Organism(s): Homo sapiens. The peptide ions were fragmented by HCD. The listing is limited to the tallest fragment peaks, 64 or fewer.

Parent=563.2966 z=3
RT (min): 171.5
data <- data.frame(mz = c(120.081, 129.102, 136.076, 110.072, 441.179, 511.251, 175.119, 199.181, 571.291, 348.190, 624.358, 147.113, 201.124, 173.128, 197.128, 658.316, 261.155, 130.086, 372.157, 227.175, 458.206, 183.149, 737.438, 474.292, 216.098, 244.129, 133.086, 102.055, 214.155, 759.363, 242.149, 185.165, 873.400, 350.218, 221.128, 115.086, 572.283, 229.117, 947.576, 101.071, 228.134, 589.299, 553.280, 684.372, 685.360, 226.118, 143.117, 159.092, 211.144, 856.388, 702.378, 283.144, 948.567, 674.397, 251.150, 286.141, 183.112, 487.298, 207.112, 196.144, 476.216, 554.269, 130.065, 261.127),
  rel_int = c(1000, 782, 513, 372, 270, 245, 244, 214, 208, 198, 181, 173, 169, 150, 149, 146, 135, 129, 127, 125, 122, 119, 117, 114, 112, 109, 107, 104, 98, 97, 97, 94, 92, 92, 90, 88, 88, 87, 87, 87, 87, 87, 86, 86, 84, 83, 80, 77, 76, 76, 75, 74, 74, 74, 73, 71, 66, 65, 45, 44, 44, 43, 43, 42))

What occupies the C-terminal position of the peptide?
K (lysine).

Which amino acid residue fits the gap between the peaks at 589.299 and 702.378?
Here the gap is 113.079, a match for leucine or isoleucine (L/I) with its residue mass of 113.084.

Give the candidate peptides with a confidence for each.
QLM[Oxidation]SLIINTFYSNK
ID confidence: 0.99
Other candidates: none found

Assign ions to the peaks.
101.071 is a1, 120.081 is immonium F, 129.102 is y1-H2O, 130.086 is y1-NH3, 136.076 is immonium Y, 147.113 is y1, 173.128 is internal-SL-CO, 183.112 is internal-SL-H2O, 199.181 is internal-LI-CO, 201.124 is internal-SL, 214.155 is a2, 216.098 is internal-NT, 227.175 is internal-LI, 228.134 is internal-IN, 242.149 is b2, 244.129 is y2-NH3, 261.127 is internal-LM[Oxidation], 261.155 is y2, 348.190 is y3, 372.157 is b3-NH3, 458.206 is b4-H2O, 476.216 is b4, 511.251 is y4, 571.291 is b5-H2O, 589.299 is b5, 658.316 is y5, 684.372 is b6-H2O, 685.360 is b6-NH3, 702.378 is b6, 759.363 is y6, 856.388 is y7-NH3, 873.400 is y7

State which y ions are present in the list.
y1, y2, y3, y4, y5, y6 and y7.

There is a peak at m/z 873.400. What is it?
m/z 873.400 is assigned as y7, that is, the last 7 residues (NTFYSNK), charge 1+.

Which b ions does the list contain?
b2, b4, b5 and b6.